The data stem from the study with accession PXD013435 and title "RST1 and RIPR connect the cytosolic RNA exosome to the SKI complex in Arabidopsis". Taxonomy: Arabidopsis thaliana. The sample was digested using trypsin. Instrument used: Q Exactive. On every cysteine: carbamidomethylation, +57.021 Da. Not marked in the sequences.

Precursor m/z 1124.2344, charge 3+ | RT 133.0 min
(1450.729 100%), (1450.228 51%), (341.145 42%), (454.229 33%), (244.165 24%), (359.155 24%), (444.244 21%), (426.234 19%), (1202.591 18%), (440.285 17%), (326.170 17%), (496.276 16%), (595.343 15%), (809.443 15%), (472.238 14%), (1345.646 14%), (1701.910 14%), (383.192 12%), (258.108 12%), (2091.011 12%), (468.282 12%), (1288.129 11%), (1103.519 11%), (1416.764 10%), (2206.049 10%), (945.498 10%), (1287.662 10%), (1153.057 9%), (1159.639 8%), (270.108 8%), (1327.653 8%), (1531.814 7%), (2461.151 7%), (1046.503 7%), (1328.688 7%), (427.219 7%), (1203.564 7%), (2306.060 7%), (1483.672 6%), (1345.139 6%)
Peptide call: AGETIPIDGIVVDGNCEVDEKTLTGEAFPVPK, probability 0.90
Modified residues: only the fixed ones; Chemical formula: C147H236N36O52S; Calculated monoisotopic mass: 3369.6650 Da; Precursor mass error: +4.9 ppm; Matched intensity: 80%; Cleavages seen: 15 of 31; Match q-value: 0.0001; Order taken from the database: A1-E3, P6-I7, G9-I10, G14-V18, E20-K21, T22-L23, T24-F28, P29-V30, P31-K32
Peaks accounted for:
y27^2 iso1: 1450.729
y27^2: 1450.228
b4-18: 341.145
b5-18: 454.229
y2: 244.165
b4: 359.155
a5: 444.244
y22^2: 1202.591
y4: 440.285
internal-PID: 326.170
internal-PIDGI: 496.276
internal-PIDGIV: 595.343
b5: 472.238
y25^2 iso1: 1345.646
internal-PIDG: 383.192
b3: 258.108
y19: 2091.011
y20^2: 1103.519
y13: 1416.764
y20: 2206.049
y9: 945.498
y24^2: 1287.662
y21^2: 1153.057
y11: 1159.639
y14: 1531.814
y25^2: 1345.139